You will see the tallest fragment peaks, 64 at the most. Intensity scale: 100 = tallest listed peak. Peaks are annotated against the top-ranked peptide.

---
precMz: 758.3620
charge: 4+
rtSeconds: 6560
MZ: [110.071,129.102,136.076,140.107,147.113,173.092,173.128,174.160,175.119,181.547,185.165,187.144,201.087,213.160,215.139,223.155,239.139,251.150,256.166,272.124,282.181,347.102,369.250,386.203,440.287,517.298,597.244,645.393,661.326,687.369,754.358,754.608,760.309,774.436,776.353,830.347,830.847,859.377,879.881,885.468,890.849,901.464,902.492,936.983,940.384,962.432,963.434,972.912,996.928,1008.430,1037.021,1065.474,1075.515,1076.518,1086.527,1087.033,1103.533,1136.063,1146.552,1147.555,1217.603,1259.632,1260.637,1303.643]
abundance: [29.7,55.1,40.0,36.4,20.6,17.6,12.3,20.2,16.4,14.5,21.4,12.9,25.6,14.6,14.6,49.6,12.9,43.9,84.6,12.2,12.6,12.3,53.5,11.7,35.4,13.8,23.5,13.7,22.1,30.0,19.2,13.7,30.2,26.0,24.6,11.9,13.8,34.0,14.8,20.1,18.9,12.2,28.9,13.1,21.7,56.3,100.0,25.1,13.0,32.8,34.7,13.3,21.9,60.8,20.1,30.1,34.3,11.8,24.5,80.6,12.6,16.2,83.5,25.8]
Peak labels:
- 147.11: y1
- 517.30: y4
- 645.39: y5
- 774.44: y6
- 902.49: y7
- 1086.53: y18++
- 1136.06: y19++
- 1217.60: y20++
- 251.15: b2
- 597.24: b5
- 760.31: b6
- 859.38: b7
- 830.35: b13++
- 879.88: b14++
- 972.91: b16++
- 1008.43: b17++
- 129.10: y1-H2O
- 386.20: y3-H2O
- 885.47: y7-NH3
- 223.16: a2
- 347.10: internal DC(cam)A
- 110.07: imm(H)
- 136.08: imm(Y)
- 830.85: b13++ isotope
- 1087.03: y18++ isotope
Top hit: HIDC(cam)AYVYQNEHEVGEAIQEKIQEK (confident, 99%)
Mods: carbamidomethylation on C4
Formula: C131H200N36O45S
Precursor mass error: -0.0 ppm
Backbone bonds with an ion: 13 of 24
Protein match: Aldo-keto reductase family 1 member B10 (AKR1B10, O60218)
Location: 42-66
Organism: Homo sapiens
Residues the ladder does not order: H1-I2, D3-A5, Y8-E13, G15-E16, I22-E24

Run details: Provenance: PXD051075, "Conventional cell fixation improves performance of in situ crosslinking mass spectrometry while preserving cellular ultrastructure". Organisms in this study: Escherichia coli and Homo sapiens. Proteolysis: trypsin. Peptides were fragmented with HCD and the spectra were recorded on Orbitrap Eclipse.